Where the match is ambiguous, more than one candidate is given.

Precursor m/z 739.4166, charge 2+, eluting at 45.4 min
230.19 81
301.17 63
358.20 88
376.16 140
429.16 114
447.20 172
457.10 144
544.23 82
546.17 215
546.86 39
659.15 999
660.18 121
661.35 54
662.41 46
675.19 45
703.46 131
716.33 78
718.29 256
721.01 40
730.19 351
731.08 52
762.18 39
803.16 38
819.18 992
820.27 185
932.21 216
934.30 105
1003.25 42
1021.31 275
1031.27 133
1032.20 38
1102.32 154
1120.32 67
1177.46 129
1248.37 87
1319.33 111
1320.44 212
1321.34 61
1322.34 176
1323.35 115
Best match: (tmt)-AGVSDGSEVAK(tmt) 99%
Modified residues: a TMT 6/10/11-plex tag on the N-terminus and a TMT 6/10/11-plex tag on K11 | Matched intensity: 77% | Bonds covered: 10 of 10 | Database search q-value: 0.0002 | Protein: Adenosine 5'-monophosphoramidase HINT2 (Hint2, Q9D0S9) | Location: 32-42 | Taxon: Mus musculus | Neutral mass: 1476.819 Da | Peptide ends: one end was not made by the enzyme | Stretches of unproven order: none
Interpreted peaks:
230.19 81 unknown
301.17 63 b1
358.20 88 b2 or y1-H2O
376.16 140 y1
429.16 114 a3 or y2-H2O
447.20 172 y2
457.10 144 b3
544.23 82 b4
546.17 215 y3
546.86 39 unknown
659.15 999 b5
660.18 121 b5+i
661.35 54 unknown
662.41 46 unknown
675.19 45 y4
703.46 131 unknown
716.33 78 b6
718.29 256 unknown
721.01 40 unknown
730.19 351 p-H2O²⁺
731.08 52 unknown
762.18 39 y5
803.16 38 b7
819.18 992 y6
820.27 185 y6+i
932.21 216 b8
934.30 105 y7
1003.25 42 unknown
1021.31 275 y8
1031.27 133 b9
1032.20 38 b9+i
1102.32 154 b10
1120.32 67 y9
1177.46 129 y10
1248.37 87 unknown
1319.33 111 unknown
1320.44 212 unknown
1321.34 61 unknown
1322.34 176 unknown
1323.35 115 unknown

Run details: Origin (species): Mus musculus. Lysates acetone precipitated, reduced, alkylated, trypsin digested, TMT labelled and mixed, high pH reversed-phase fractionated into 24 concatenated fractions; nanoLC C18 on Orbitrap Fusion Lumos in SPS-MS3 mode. The proteins were cleaved with trypsin. The technique used to fragment the peptides was CID. MS2 resolution: low (0.5 m/z tolerance).